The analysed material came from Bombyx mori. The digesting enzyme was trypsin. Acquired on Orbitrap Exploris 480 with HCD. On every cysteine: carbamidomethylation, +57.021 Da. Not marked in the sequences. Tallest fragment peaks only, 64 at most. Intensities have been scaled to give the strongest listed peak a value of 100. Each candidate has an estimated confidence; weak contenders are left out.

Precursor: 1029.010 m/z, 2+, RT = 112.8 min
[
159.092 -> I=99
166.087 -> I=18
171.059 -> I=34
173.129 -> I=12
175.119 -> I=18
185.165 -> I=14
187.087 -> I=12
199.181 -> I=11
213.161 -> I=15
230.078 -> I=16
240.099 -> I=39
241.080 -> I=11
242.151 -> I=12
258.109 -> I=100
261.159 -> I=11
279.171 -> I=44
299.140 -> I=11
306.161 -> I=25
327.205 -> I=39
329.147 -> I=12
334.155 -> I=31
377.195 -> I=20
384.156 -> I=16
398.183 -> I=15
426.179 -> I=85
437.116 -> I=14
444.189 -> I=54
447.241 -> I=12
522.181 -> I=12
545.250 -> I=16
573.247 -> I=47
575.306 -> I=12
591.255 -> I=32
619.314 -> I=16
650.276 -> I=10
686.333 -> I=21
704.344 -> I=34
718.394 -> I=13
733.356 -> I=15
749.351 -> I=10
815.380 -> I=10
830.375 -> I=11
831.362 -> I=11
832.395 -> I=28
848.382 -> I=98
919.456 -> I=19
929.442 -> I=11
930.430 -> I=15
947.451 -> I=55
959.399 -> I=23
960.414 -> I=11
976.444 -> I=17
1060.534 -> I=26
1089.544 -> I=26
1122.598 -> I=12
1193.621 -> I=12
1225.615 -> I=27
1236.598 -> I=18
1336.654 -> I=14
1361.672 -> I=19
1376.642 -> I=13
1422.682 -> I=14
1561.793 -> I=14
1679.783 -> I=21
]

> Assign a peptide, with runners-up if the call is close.
1. EQWFLQPTKYENDVLF	99%

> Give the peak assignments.
imm W (159.092), y1 (166.087), int. VL-CO (185.165), int. VL (213.161), int. ND (230.078), b2-H2O (240.099), b2-NH3 (241.080), int. LQ (242.151), b2 (258.109), y2-H2O (261.159), y2 (279.171), int. WF-CO (306.161), int. PTK (327.205), int. NDV (329.147), int. WF (334.155), b3-H2O (426.179), b3 (444.189), int. WFL (447.241), int. YEND (522.181), b4-H2O (573.247), b4 (591.255), int. PTKYE (619.314), b5-H2O (686.333), b5 (704.344), int. PTKYEN (733.356), b6-NH3 (815.380), b6 (832.395), y10 (1225.615), y11-NH3 (1336.654), b13 (1679.783)

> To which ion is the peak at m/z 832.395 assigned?
The signal at m/z 832.395 is annotated b6: the first 6 residues (EQWFLQ), charge 1+.